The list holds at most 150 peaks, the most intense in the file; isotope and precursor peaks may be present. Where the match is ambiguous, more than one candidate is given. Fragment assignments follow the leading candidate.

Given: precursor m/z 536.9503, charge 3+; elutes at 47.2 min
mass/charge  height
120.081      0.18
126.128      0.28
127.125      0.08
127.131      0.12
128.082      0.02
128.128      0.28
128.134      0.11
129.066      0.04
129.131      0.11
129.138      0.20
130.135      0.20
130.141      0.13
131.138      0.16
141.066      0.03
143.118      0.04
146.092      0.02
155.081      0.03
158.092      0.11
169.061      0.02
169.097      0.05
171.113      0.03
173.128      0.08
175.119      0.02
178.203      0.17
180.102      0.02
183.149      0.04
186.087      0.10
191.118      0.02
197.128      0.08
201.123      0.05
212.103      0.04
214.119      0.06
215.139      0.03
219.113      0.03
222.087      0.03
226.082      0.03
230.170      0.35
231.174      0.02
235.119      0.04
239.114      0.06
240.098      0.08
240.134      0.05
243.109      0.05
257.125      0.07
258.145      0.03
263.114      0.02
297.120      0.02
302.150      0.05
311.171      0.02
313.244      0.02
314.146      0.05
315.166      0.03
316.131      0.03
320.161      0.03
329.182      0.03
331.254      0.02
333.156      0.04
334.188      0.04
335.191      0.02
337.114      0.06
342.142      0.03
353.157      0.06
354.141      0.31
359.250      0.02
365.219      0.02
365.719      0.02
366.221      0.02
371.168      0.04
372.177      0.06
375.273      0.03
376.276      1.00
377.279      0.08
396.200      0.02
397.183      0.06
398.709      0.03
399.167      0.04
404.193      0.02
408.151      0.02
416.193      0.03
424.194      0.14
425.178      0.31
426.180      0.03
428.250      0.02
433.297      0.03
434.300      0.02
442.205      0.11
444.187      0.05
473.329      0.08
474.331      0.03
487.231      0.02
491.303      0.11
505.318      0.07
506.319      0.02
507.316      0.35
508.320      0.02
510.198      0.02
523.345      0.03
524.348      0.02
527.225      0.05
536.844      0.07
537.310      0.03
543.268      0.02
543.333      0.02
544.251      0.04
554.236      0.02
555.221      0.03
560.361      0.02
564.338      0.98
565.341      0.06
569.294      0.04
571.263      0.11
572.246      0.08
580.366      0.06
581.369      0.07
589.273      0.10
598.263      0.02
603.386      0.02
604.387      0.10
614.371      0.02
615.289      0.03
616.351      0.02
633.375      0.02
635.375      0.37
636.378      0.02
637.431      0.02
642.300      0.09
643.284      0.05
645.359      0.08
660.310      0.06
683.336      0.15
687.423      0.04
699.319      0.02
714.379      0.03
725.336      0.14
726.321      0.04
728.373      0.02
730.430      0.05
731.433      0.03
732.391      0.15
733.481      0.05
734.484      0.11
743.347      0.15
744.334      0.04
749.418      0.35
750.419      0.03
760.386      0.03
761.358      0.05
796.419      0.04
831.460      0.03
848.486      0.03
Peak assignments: [(376.276, "y1"), (564.338, "y3"), (635.375, "y4"), (230.170, "whole tag"), (749.418, "y5"), (507.316, "y2"), (354.141, "b3-NH3"), (425.178, "b4-NH3"), (126.128, "reporter"), (128.128, "reporter"), (130.135, "reporter"), (129.138, "reporter"), (120.081, "imm F"), (131.138, "reporter"), (743.347, "b7-H2O"), (732.391, "y5-NH3"), (424.194, "b4-H2O"), (130.141, "reporter"), (127.131, "reporter"), (128.134, "reporter"), (158.092, "int(NA-CO)"), (571.263, "b5-H2O"), (129.131, "reporter"), (442.205, "b4"), (589.273, "b5"), (186.087, "int(NA)"), (642.300, "b6-H2O"), (127.125, "reporter"), (377.279, "y1 iso1"), (240.098, "b2-NH3"), (173.128, "int(TV-CO)"), (572.246, "b5-NH3"), (257.125, "b2"), (660.310, "b6"), (214.119, "int(VN)"), (565.341, "y3 iso1"), (353.157, "b3-H2O"), (239.114, "b2-H2O"), (314.146, "int(QNA)"), (761.358, "b7"), (302.150, "int(FAT-H2O)"), (243.109, "int(QN)"), (643.284, "b6-NH3"), (201.123, "int(TV)"), (333.156, "int(NAF)"), (371.168, "b3"), (744.334, "b7-NH3"), (129.066, "int(AG)"), (750.419, "y5 iso1"), (426.180, "b4-NH3 iso1"), (848.486, "y6"), (219.113, "int(AF)"), (831.460, "y6-NH3"), (315.166, "int(TVN)"), (320.161, "int(FAT)"), (404.193, "int(NAFA)"), (508.320, "y2 iso1"), (191.118, "int(AF-CO)"), (636.378, "y4 iso1"), (359.250, "y1-NH3"), (231.174, "whole tag iso1")]
Peptide matches:
#1 QQNAFATVNAGMK[TMT6plex], 0.99
PTMs: a TMT 6/10/11-plex tag on K13
Chemical formula: C66[13C]4H114N19[15N]O21S
Calculated monoisotopic mass: 1607.8293 Da
Error: -0.1 ppm
Matched intensity: 70%
Backbone bonds with an ion: 11 of 12
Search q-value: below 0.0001
Protein: Aldehyde oxidase 3 (Aox3, G3X982)
Location: 434-446
Protein's organism: Mus musculus
Order taken from the database: none

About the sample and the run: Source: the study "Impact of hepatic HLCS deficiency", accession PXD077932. Sample species: Mus musculus. Conditions of this sample: run type: fraction series; material: liver; genotype: Hlcs floxed; time: 24 h fasted; tmt mix: eGFP-injected control and iCre-injected Hlcs liver knockout; fraction: 15. The protease here was trypsin. The instrument in this experiment was Orbitrap Fusion Lumos; ions were fragmented by HCD.